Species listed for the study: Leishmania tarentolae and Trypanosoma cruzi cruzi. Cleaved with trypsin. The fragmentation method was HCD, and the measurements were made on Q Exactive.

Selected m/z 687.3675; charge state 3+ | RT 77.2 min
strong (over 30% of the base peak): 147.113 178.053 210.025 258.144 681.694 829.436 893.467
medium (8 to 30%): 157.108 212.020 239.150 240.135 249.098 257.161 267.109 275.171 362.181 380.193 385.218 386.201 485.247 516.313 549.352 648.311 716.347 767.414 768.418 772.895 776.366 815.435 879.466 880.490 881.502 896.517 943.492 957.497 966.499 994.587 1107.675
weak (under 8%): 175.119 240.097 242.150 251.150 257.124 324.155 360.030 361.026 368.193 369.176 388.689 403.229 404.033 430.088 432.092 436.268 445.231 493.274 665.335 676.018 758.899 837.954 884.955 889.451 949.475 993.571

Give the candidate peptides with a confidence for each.
#1 RQAEYQLQERELLQQK	very high

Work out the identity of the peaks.
147.113: y_1 | 275.171: y_2 | 403.229: y_3 | 516.313: y_4 | 485.247: b_4 | 648.311: b_5 | 776.366: b_6 | 388.689: b_6^2 | 889.451: b_7 | 445.231: b_7^2 | 716.347: b_11^2 | 772.895: b_12^2 | 829.436: b_13^2 | 893.467: b_14^2 | 957.497: b_15^2 | 257.161: y_2-H2O | 258.144: y_2-NH3 | 385.218: y_3-H2O | 386.201: y_3-NH3 | 879.466: y_14-H2O^2 | 943.492: y_15-H2O^2 | 884.955: b_14-NH3^2 | 681.694: prec-NH3^3 | 242.150: internal QL | 257.124: internal QQ

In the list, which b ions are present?
b4, b5, b6, b7, b11, b12, b13, b14 and b15.

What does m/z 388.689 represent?
The m/z 388.689 peak is b_6^2, meaning the first 6 residues (RQAEYQ), charge 2+.

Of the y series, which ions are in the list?
y1, y2, y3 and y4.

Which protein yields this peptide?
Trichohyalin (LtaPh_2210000, A0A640KG94, Leishmania tarentolae), residues 337 to 352.